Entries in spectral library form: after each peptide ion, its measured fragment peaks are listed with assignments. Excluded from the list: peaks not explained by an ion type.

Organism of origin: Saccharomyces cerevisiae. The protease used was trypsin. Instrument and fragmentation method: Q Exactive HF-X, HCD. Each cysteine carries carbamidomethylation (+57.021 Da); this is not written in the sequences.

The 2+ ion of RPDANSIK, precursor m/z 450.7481
84.081[280] <K-NH3 immonium>, 86.097[999] <L/I immonium>, 129.102[551] <y1-H2O>, 130.086[542] <y1-NH3>, 147.113[841] <y1>, 254.163[100] <b2>, 260.195[98] <y2>, 321.153[138] <b6^2>, 369.190[114] <b3>, 442.236[170] <p-NH3^2>,
554.268[255] <b5>, 623.286[201] <b6-H2O>, 641.302[746] <b6>, 726.388[314] <y7-H2O>, 754.382[304] <b7>
Confidence in the match: very likely, 95%

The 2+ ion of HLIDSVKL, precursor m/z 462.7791
72.082[657] <V immonium>, 84.081[546] <K-NH3 immonium>, 86.097[468] <L/I immonium>, 110.072[999] <H immonium>, 223.156[686] <a2>, 243.170[141] <y2-NH3>, 251.150[944] <b2>, 260.197[723] <y2>, 364.235[142] <b3>, 479.261[206] <b4>,
548.283[222] <b5-H2O>, 566.292[323] <b5>, 637.366[197] <a6>, 647.351[392] <b6-H2O>, 665.363[189] <b6>, 674.409[227] <y6>
Confidence in the match: near certain, 99%

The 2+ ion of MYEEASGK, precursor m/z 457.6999
84.045[73] <E-H2O immonium>, 84.081[183] <K-NH3 immonium>, 102.055[82] <E immonium>, 104.053[999] <M immonium>, 129.102[283] <y1-H2O>, 130.086[165] <y1-NH3>, 136.076[863] <Y immonium>, 147.113[432] <y1>, 204.134[107] <y2>, 267.116[957] <a2>,
291.165[249] <y3>, 295.113[107] <b2>, 362.202[168] <y4>, 491.243[209] <y5>, 602.277[117] <y6-H2O>, 620.289[588] <y6>, 783.354[448] <y7>
Confidence in the match: near certain, 99%

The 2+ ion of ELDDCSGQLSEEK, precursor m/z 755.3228
129.103[367] <y1-H2O>, 130.086[132] <y1-NH3>, 147.113[330] <y1>, 215.139[999] <a2>, 225.124[335] <b2-H2O>, 243.137[132] <b2>, 276.156[212] <y2>, 340.152[154] <b3-H2O>, 387.189[104] <y3-H2O>, 455.178[246] <b4-H2O>,
492.229[552] <y4>, 519.234[117] <y9^2>, 605.313[370] <y5>, 733.386[147] <y6>, 790.396[313] <y7>, 877.425[521] <y8>, 1037.452[248] <y9>, 1152.489[215] <y10>, 1267.508[542] <y11>
Confidence in the match: near certain, 99%

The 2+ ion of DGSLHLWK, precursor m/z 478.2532
84.081[446] <K-NH3 immonium>, 86.097[999] <L/I immonium>, 88.040[185] <a1>, 110.072[283] <H immonium>, 129.102[479] <y1-H2O>, 130.086[481] <y1-NH3>, 145.061[204] <a2>, 147.112[481] <y1>, 173.055[171] <b2>, 260.087[155] <b3>,
292.169[122] <y4^2>, 333.191[242] <y2>, 420.739[220] <y7^2>, 446.272[102] <y3>, 482.234[111] <a5>, 510.229[195] <b5>, 583.334[241] <y4>, 623.313[199] <b6>
Confidence in the match: near certain, 99%